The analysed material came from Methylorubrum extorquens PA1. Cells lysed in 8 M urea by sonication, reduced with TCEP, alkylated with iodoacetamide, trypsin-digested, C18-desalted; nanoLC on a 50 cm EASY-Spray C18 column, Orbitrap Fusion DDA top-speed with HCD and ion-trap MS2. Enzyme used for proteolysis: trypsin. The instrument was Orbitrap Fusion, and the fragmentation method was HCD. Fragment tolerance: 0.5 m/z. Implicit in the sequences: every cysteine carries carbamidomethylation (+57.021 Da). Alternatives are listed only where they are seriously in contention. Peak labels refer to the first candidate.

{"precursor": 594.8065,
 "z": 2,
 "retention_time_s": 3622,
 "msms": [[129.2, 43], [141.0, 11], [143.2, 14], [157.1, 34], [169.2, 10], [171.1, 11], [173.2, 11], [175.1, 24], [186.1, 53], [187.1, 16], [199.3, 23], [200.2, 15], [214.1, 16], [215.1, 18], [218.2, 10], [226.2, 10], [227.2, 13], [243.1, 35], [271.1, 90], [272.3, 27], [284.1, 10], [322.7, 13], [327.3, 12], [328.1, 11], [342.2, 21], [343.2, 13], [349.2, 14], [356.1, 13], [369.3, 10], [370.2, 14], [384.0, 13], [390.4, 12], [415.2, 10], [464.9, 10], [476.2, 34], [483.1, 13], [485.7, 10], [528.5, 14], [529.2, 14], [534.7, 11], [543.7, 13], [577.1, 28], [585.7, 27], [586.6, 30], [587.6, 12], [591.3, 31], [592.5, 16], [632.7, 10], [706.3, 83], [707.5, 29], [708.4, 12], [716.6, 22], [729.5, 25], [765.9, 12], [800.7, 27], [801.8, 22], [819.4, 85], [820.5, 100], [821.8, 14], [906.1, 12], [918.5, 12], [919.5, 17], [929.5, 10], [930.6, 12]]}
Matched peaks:
- 175.1: y1
- 476.2: y4
- 591.3: y5
- 706.3: y6
- 819.4: y7
- 918.5: y8
- 157.1: b2
- 271.1: b3
- 370.2: b4
- 129.2: a2
- 243.1: a3
- 342.2: a4
- 585.7: precursor-H2O++
- 592.5: y5 M+1
- 707.5: y6 M+1
Assignment: GVNVLDDMAVR
Conf.: 0.99
Modified residues: none; Calculated monoisotopic mass: 1187.5969 Da; Share of listed intensity explained: 41%; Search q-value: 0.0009; Order not fixed by the main ion series: G1-V2, M8-V10